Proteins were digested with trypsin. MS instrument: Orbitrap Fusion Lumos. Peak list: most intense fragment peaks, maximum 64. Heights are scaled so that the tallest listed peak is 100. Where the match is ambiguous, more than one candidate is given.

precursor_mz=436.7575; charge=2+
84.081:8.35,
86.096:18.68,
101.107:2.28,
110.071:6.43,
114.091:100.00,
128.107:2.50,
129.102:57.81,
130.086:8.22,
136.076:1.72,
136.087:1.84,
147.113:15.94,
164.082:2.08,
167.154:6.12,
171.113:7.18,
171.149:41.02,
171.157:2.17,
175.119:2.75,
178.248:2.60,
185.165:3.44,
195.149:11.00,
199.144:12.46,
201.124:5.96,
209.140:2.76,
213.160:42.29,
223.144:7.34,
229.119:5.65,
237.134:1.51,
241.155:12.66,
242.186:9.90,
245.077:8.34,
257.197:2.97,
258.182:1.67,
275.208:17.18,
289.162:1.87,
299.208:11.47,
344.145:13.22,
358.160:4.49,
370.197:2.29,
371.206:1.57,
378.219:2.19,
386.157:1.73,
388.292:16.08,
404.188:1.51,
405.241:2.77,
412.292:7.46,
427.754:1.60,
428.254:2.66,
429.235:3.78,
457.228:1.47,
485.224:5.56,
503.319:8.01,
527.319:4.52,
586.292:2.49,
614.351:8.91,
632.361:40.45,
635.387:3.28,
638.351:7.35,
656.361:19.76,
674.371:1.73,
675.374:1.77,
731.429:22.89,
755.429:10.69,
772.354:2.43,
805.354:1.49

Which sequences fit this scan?
(+42.01)-VVEDIKK
Estimated probability: 85%
Alternative assignments: something else - 15%

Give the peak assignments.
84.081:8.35 imm. K-NH3,
86.096:18.68 imm. L/I,
101.107:2.28 imm. K,
110.071:6.43 none,
114.091:100.00 a1,
128.107:2.50 none,
129.102:57.81 y1-H2O,
130.086:8.22 y1-NH3,
136.076:1.72 none,
136.087:1.84 none,
147.113:15.94 y1,
164.082:2.08 none,
167.154:6.12 none,
171.113:7.18 none,
171.149:41.02 none,
171.157:2.17 none,
175.119:2.75 none,
178.248:2.60 none,
185.165:3.44 none,
195.149:11.00 none,
199.144:12.46 none,
201.124:5.96 internal VE-CO,
209.140:2.76 none,
213.160:42.29 a2,
223.144:7.34 b2-H2O,
229.119:5.65 internal VE,
237.134:1.51 none,
241.155:12.66 b2,
242.186:9.90 internal IK,
245.077:8.34 internal ED,
257.197:2.97 y2-H2O,
258.182:1.67 y2-NH3,
275.208:17.18 y2,
289.162:1.87 none,
299.208:11.47 none,
344.145:13.22 internal VED,
358.160:4.49 internal EDI,
370.197:2.29 b3,
371.206:1.57 none,
378.219:2.19 none,
386.157:1.73 none,
388.292:16.08 y3,
404.188:1.51 none,
405.241:2.77 none,
412.292:7.46 none,
427.754:1.60 p-H2O++,
428.254:2.66 none,
429.235:3.78 none,
457.228:1.47 a4,
485.224:5.56 b4,
503.319:8.01 y4,
527.319:4.52 none,
586.292:2.49 none,
614.351:8.91 y5-H2O,
632.361:40.45 y5,
635.387:3.28 none,
638.351:7.35 none,
656.361:19.76 none,
674.371:1.73 none,
675.374:1.77 none,
731.429:22.89 y6,
755.429:10.69 none,
772.354:2.43 none,
805.354:1.49 none

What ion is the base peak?
mz=114.091; ion=a1; description=the first residue (V), charge 1+, minus CO